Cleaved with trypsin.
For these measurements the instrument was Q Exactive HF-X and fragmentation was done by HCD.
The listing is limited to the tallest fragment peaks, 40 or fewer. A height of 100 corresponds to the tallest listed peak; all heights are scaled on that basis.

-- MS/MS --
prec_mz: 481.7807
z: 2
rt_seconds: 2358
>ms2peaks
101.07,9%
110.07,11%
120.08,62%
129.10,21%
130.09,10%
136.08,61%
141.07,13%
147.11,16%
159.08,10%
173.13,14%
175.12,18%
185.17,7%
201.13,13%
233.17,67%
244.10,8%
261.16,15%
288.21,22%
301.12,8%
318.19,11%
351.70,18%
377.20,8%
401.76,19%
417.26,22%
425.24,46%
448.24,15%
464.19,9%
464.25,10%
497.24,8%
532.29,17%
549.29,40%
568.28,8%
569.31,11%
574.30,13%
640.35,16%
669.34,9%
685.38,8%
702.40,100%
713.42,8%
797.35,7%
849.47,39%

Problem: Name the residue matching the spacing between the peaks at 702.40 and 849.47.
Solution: The separation is 147.07, consistent with phenylalanine (F) at residue mass 147.07.

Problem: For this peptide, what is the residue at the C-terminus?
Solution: Lysine [K].

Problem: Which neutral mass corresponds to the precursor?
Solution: From (m/z − 1.00728) × 2 we get 961.547 Da.

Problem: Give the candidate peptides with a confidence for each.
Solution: IFGLDNRK
Probability correct: 99%

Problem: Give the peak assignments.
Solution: y6 at 702.40; a2 at 233.17; Imm-F at 120.08; y7++ at 425.24; y7 at 849.47; y3 at 417.26; y1-H2O at 129.10; y6++ at 351.70; y4 at 532.29; y1 at 147.11; b2 at 261.16; b3 at 318.19; y1-NH3 at 130.09; y6-NH3 at 685.38

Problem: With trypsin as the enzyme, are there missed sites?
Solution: The sequence shows 1: after R7.